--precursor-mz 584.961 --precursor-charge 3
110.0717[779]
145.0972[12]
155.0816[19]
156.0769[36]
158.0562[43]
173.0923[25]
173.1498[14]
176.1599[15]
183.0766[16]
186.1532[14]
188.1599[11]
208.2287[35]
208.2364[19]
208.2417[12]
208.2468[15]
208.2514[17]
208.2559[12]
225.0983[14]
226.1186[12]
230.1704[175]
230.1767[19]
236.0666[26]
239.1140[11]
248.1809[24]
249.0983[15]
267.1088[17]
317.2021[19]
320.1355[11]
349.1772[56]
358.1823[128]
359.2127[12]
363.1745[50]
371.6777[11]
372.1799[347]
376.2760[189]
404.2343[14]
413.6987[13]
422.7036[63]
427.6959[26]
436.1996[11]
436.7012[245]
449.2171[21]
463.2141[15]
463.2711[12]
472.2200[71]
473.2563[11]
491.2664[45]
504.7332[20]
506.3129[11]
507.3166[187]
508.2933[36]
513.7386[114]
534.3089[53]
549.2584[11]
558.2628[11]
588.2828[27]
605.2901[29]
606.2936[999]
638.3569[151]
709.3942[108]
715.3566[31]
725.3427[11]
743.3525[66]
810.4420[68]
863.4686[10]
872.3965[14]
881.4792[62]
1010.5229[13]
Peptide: (tmt)-SSSDHEATAMMK(tmt)
Conf.: high, 99%
Other possibilities: nothing close
PTMs: a TMT 6/10/11-plex tag on the N-terminus and a TMT 6/10/11-plex tag on K12; Monoisotopic mass: 1751.8588 Da; Explained intensity: 83%; Backbone bonds with an ion: 11 of 11; Species: Homo sapiens; Order taken from the database: none
What each peak is: 110.0717 immonium H; 145.0972 internal AT-CO; 155.0816 internal AT-H2O; 173.0923 internal AT; 230.1704 cleaved tag; 239.1140 internal HE-CO; 249.0983 internal HE-H2O; 267.1088 internal HE; 317.2021 b1+; 363.1745 b5-H2O++; 372.1799 b5++; 376.2760 y1+; 404.2343 b2+; 427.6959 b6-H2O++; 436.7012 b6++; 463.2141 b7-H2O++; 463.2711 a3+; 472.2200 b7++; 473.2563 b3-H2O+; 491.2664 b3+; 507.3166 y2+; 513.7386 b8-H2O++; 549.2584 b9-H2O++; 558.2628 b9++; 588.2828 b4-H2O+; 606.2936 b4+; 638.3569 y3+; 709.3942 y4+; 715.3566 a5+; 725.3427 b5-H2O+; 743.3525 b5+; 810.4420 y5+; 863.4686 y6-H2O+; 872.3965 b6+; 881.4792 y6+; 1010.5229 y7+

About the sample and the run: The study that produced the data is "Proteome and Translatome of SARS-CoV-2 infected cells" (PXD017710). The sample was prepared from Homo sapiens. Experimental condition: run type: fraction series; material: cells; fraction: 8. The proteins had been digested by trypsin. Fragmentation by HCD; spectra measured on Q Exactive HF.